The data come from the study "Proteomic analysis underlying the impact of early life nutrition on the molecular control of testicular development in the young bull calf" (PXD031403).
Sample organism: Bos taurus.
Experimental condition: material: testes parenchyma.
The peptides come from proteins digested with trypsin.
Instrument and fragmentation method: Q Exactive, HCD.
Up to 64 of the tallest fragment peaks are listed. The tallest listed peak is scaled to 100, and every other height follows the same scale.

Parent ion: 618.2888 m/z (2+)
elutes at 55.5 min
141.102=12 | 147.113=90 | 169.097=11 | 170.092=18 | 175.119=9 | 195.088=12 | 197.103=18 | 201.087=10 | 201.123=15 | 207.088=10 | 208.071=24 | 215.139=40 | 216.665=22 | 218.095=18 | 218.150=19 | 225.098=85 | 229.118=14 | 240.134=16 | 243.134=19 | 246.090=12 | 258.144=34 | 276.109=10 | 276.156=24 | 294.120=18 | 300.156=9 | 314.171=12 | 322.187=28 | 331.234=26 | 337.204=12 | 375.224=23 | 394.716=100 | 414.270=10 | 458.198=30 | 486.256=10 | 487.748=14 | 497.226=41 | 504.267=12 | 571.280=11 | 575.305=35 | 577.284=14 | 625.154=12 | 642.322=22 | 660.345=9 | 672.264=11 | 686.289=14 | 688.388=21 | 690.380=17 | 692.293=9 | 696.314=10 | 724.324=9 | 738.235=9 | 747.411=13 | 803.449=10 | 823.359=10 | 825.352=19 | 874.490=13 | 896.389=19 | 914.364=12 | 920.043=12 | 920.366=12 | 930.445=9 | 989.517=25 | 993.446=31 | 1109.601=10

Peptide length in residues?
10 amino acid residues.

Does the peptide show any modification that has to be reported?
No, nothing to report.

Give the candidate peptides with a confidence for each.
EIPAEQMDFR
Confidence: 0.99

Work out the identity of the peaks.
| m/z | ion |
|---|---|
| 175.119 | y1 |
| 215.139 | a2 |
| 243.134 | b2 |
| 322.187 | y2 |
| 497.226 | y8^2+ |
| 696.314 | y5 |
| 825.352 | y6 |
| 896.389 | y7 |
| 993.446 | y8 |

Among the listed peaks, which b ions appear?
b2.